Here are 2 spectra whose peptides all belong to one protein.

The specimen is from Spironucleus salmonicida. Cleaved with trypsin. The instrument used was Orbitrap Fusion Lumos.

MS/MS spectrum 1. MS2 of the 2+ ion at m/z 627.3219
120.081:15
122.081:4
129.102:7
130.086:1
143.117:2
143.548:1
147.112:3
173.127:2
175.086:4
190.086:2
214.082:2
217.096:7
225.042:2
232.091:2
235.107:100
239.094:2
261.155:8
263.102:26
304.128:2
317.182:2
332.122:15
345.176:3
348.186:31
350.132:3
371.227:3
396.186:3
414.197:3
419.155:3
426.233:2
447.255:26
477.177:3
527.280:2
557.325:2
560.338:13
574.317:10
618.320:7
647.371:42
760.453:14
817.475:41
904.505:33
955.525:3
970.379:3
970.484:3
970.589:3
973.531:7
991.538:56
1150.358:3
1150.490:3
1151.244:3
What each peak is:
235.107 → a(2)
991.538 → y(10)
647.371 → y(6)
817.475 → y(8)
904.505 → y(9)
348.186 → y(3)
447.255 → y(4)
263.102 → b(2)
120.081 → F immonium
332.122 → b(3)-H2O
760.453 → y(7)
560.338 → y(5)
261.155 → y(2)
973.531 → y(10)-H2O
618.320 → p-H2O^2
129.102 → y(1)-H2O
350.132 → b(3)
419.155 → b(4)-H2O
147.112 → y(1)
345.176 → internal SSGI
371.227 → internal GISI
214.082 → internal SSG-H2O
232.091 → internal SSG
130.086 → y(1)-NH3
Proposed sequence: DFSSGISIVSNK
Reliability: confident, 99%
Other possibilities: n/a

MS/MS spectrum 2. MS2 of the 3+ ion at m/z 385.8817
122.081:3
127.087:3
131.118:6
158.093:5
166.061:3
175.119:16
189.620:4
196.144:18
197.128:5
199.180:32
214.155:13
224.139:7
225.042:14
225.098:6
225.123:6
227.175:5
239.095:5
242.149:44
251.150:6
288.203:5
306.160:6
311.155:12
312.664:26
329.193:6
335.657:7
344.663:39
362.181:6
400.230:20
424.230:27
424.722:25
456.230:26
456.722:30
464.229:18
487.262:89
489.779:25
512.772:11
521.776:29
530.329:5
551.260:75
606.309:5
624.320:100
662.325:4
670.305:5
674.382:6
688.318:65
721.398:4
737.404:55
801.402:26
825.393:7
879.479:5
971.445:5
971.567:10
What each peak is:
624.320 → y(6)-CH4SO
487.262 → y(5)-CH4SO
551.260 → y(5)
688.318 → y(6)
737.404 → y(7)-CH4SO
344.663 → y(6)^2
199.180 → a(2)
456.722 → y(8)-NH3^2
521.776 → y(9)^2
801.402 → y(7)
312.664 → y(6)-CH4SO^2
456.230 → y(8)-H2O^2
489.779 → y(9)-CH4SO^2
400.230 → y(4)-CH4SO
464.229 → y(4)
175.119 → y(1)
512.772 → y(9)-H2O^2
335.657 → y(6)-H2O^2
329.193 → y(3)-CH4SO
227.175 → b(2)
670.305 → y(6)-H2O
158.093 → y(1)-NH3
Proposed sequence: ILQIHSAAM[+15.9949]R
Reliability: confident, 99%
Other possibilities: n/a

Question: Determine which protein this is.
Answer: 26S protease regulatory subunit 6A (SS50377_13576, V6LPG1).

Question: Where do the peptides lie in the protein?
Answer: ILQIHSAAMR (357-366), DFSSGISIVSNK (411-422).

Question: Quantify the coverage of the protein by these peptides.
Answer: Residues covered: 22; residues in the protein: 432; coverage: 5%.